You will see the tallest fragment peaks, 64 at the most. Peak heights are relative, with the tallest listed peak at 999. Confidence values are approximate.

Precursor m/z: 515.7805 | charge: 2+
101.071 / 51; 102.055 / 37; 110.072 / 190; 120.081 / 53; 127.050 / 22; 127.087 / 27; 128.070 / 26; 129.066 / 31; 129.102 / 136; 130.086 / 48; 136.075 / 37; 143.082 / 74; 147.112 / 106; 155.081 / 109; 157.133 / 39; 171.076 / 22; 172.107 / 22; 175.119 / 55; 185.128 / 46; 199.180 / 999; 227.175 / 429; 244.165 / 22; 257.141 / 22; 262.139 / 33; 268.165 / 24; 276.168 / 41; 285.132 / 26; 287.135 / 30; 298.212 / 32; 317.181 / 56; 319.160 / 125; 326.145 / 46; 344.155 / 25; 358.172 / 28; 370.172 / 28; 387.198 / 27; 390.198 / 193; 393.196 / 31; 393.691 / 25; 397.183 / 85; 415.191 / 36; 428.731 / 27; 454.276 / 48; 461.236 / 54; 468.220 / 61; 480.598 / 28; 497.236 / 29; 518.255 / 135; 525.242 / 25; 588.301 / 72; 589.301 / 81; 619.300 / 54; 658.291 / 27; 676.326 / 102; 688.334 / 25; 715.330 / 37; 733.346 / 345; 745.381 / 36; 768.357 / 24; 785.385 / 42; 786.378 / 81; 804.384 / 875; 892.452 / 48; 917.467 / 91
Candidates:
1. LLAGGTGAAGDK - 0.99
Mods: none | Theoretical neutral mass: 1029.5455 Da | Explained intensity: 72% | Bonds covered: 11 of 11 | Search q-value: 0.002 | Protein match: Factor interacting with poly(A) polymerase 1 (Fip1, Q9VN31) | Position in protein: 180-191 | Protein's organism: Drosophila melanogaster | Specificity: one end was not made by the enzyme | Order taken from the database: none
What each peak is: 147.112: y1; 262.139: y2; 319.160: y3; 390.198: y4; 461.236: y5; 518.255: y6; 619.300: y7; 676.326: y8; 733.346: y9; 804.384: y10; 917.467: y11; 227.175: b2; 298.212: b3; 129.102: y1-H2O; 130.086: y1-NH3; 715.330: y9-H2O; 358.172: y9-H2O++; 786.378: y10-H2O; 393.691: y10-H2O++; 199.180: a2; 101.071: internal-AG-CO; 129.066: internal-AG; 143.082: internal-AA; 157.133: internal-LA-CO; 185.128: internal-LA; 287.135: internal-AGGT

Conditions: The origin of the sample is Drosophila melanogaster. Enzyme used for proteolysis: trypsin. The spectra come from Q Exactive, and fragmentation was by HCD.